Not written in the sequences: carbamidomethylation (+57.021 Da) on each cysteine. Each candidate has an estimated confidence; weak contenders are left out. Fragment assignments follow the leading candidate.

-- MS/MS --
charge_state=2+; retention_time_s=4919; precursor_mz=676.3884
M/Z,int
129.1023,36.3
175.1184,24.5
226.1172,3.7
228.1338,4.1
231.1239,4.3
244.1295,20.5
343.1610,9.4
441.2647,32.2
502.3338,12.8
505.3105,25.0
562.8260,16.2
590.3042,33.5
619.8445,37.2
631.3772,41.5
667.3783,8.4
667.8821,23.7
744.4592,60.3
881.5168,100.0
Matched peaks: y(1) 175.1184 | y(4) 502.3338 | y(5) 631.3772 | y(6) 744.4592 | y(7) 881.5168 | y(7) 2+ 441.2647 | y(8) 2+ 505.3105 | y(9) 2+ 562.8260 | y(10) 2+ 619.8445 | b(2) 228.1338 | b(3) 343.1610 | b(5)-H2O 590.3042 | prec-H2O 2+ 667.3783 | internal DK 244.1295
Possible peptides:
  INDKHIETILR, probability 99%
Modified residues: none | Precursor mass error: +0.2 ppm | Explained intensity: 86% | Bonds covered: 8 of 10

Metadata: The biological source of the sample is Pseudomonas putida KT2440. Sample details: strain: PaW85 (KT2440 isogenic); material: whole cells; genotype: rluA deletion; medium: M9 glucose + casamino acids; time: mid-log phase. The digest was prepared with trypsin. Instrument used: LTQ Orbitrap XL.